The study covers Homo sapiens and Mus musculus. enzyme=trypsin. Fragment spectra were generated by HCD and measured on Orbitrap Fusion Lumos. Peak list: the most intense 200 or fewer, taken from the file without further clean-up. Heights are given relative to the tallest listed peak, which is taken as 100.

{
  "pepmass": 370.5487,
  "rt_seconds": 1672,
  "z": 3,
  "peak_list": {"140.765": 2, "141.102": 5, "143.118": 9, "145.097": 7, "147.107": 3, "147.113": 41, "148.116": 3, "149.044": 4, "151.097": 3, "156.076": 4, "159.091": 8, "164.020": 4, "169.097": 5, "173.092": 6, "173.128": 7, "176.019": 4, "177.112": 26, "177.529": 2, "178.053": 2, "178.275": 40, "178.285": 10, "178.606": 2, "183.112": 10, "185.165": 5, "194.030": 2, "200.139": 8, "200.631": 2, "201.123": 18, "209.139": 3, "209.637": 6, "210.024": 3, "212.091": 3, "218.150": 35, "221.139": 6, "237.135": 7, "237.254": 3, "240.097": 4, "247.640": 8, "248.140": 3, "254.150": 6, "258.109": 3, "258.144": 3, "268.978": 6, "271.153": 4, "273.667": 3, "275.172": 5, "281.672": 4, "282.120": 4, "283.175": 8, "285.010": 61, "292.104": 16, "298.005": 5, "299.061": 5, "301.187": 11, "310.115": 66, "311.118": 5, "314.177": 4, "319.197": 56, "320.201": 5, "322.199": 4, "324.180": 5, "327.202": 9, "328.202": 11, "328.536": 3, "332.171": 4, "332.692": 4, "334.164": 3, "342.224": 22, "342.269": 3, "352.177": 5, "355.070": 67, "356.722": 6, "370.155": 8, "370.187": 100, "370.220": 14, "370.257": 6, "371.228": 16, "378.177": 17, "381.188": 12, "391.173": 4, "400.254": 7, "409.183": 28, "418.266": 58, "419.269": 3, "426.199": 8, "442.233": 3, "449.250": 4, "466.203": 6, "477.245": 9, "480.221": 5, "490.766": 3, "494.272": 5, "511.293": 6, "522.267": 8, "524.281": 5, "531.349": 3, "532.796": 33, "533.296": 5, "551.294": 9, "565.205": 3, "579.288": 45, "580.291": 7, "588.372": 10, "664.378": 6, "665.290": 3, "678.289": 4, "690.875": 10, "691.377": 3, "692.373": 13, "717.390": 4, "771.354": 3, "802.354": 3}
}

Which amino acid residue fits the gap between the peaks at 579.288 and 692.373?
Gap 113.085: leucine or isoleucine (L/I), residue mass 113.084.

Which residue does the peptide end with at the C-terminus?
That is lysine (K).

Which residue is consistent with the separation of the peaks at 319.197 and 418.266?
Difference 99.069, in line with valine (V) (residue mass 99.068).

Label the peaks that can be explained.
145.097 = int TA-CO, 147.113 = y1, 148.116 = y1 M+1, 151.097 = y3-H2O++, 173.092 = int TA, 200.139 = y2-H2O, 200.631 = y4-H2O++, 201.123 = y2-NH3, 209.139 = int HV-CO, 209.637 = y4++, 218.150 = y2, 237.135 = int HV, 282.120 = a3, 292.104 = b3-H2O, 301.187 = y3-H2O, 310.115 = b3, 311.118 = b3 M+1, 319.197 = y3, 320.201 = y3 M+1, 342.224 = y7-H2O++, 371.228 = int GIVT, 381.188 = a4, 391.173 = b4-H2O, 400.254 = y4-H2O, 409.183 = b4, 418.266 = y4, 419.269 = y4 M+1, 494.272 = a5, 522.267 = b5, 531.349 = y5, 551.294 = a6, 579.288 = b6, 580.291 = b6 M+1, 588.372 = y6, 664.378 = a7, 692.373 = b7

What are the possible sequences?
GDHVIGIVTAK (prob. 99%)

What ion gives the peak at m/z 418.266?
Identity of m/z 418.266: y4 - the last 4 residues (VTAK), charge 1+.